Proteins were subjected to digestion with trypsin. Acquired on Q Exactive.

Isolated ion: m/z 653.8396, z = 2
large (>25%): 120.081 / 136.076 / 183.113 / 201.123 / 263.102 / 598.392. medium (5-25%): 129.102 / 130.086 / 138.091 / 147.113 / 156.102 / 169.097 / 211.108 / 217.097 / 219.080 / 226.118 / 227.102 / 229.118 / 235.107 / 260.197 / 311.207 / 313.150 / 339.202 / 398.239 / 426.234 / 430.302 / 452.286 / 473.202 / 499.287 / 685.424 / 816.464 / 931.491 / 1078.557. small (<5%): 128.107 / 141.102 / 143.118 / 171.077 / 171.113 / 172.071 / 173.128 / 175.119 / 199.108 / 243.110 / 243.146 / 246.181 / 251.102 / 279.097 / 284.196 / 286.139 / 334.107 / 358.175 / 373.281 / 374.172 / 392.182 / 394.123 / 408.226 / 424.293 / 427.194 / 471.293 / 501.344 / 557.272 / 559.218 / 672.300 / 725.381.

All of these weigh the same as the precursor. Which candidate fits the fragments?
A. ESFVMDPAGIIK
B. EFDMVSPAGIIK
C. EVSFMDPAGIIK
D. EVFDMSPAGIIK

D fits best. Matched ions (b and y): 6 for A, 7 for B, 8 for C and 11 for D.

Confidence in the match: high
Assigned peaks: 120.081 imm. F, 129.102 y1-H2O, 130.086 y1-NH3, 141.102 internal PA-CO, 143.118 internal GI-CO, 147.113 y1, 169.097 internal PA, 171.113 internal GI, 201.123 a2, 211.108 b2-H2O, 219.080 internal MS, 226.118 internal PAG, 229.118 b2, 235.107 internal FD-CO, 260.197 y2, 263.102 internal FD, 284.196 internal GII, 313.150 internal SPAG, 334.107 internal DMS, 339.202 internal PAGI, 358.175 b3-H2O, 373.281 y3, 430.302 y4, 452.286 internal PAGII, 473.202 b4-H2O, 501.344 y5, 598.392 y6, 685.424 y7, 816.464 y8, 931.491 y9, 1078.557 y10